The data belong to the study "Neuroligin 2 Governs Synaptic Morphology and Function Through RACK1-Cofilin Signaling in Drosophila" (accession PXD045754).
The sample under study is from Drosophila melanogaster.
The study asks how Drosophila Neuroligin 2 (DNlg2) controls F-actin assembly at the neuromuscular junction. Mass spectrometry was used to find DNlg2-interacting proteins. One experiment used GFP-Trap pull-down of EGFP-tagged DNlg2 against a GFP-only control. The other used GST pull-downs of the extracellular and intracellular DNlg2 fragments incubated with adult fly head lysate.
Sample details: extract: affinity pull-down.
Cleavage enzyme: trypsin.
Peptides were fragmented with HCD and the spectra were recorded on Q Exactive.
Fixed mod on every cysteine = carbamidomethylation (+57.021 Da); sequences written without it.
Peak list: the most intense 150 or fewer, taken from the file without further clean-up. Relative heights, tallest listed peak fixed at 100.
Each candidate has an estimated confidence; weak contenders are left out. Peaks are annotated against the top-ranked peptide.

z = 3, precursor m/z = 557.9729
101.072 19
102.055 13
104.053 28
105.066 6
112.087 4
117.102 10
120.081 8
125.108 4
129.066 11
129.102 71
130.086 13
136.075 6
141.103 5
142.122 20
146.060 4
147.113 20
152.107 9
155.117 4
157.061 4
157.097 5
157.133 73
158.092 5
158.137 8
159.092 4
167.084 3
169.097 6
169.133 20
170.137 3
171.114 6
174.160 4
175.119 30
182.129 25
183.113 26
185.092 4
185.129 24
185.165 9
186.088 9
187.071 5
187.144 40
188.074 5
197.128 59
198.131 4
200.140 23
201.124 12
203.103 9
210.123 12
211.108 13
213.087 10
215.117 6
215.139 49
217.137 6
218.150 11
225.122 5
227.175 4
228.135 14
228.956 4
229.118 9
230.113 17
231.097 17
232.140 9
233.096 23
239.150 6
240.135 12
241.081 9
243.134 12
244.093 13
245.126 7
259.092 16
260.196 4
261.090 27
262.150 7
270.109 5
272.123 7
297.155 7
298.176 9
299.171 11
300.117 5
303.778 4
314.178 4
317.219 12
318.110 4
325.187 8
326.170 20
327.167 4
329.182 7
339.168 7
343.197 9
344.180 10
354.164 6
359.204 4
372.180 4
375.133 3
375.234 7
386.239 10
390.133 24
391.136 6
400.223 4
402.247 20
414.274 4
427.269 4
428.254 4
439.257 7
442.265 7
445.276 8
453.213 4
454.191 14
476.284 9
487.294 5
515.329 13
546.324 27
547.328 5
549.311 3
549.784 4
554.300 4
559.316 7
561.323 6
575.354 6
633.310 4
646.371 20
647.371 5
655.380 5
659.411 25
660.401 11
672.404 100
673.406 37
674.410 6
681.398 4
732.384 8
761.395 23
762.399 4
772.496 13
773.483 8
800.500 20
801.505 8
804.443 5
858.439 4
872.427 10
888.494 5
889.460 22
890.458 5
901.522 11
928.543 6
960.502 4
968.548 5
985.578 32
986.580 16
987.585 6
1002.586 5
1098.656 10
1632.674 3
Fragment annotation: 175.119 is y1 +R | 262.150 is y2 +S | 375.234 is y3 +L | 476.284 is y4 +T | 575.354 is y5 +V | 672.404 is y6 +P | 800.500 is y7 +K | 928.543 is y8 +Q | 985.578 is y9 +G | 1098.656 is y10 +I | 185.129 is b2 +AL | 872.427 is b8 | 158.092 is y1-NH3 | 245.126 is y2-NH3 | 655.380 is y6-NH3 | 968.548 is y9-NH3 | 157.133 is a2 | 298.176 is internal-PVT | 299.171 is internal-IGQ | 390.133 is internal-MEE | 427.269 is internal-IGQK | 101.072 is Imm-Q | 102.055 is Imm-E | 104.053 is Imm-M | 112.087 is Imm-R-NH3 | 158.137 is a2 M+1 | 391.136 is internal-MEE M+1 | 673.406 is y6 M+1 | 674.410 is y6 M+2 | 801.505 is y7 M+1 | 986.580 is y9 M+1 | 987.585 is y9 M+2
Best match: ALMEEIGQKPVTLSR - 99%
Molecular formula: C72H126N20O23S; Calculated mass: 1670.9025 Da; Precursor error: -3.4 ppm; Share of listed intensity explained: 31%; Protein: L-gulonate 3-dehydrogenase (Had1, Q9VXI1); Taxon: Drosophila melanogaster; Observed mass: 1670.897 Da
Further peaks fit a co-eluting peptide: LTEILTQVAK, 2+, precursor 558.34. Ions: 147.113 is y1 | 215.139 is b2 | 218.150 is y2 | 317.219 is y3 | 344.180 is b3 | 445.276 is y4 | 546.324 is y5 | 659.411 is y6 | 772.496 is y7 | 1002.586 is y9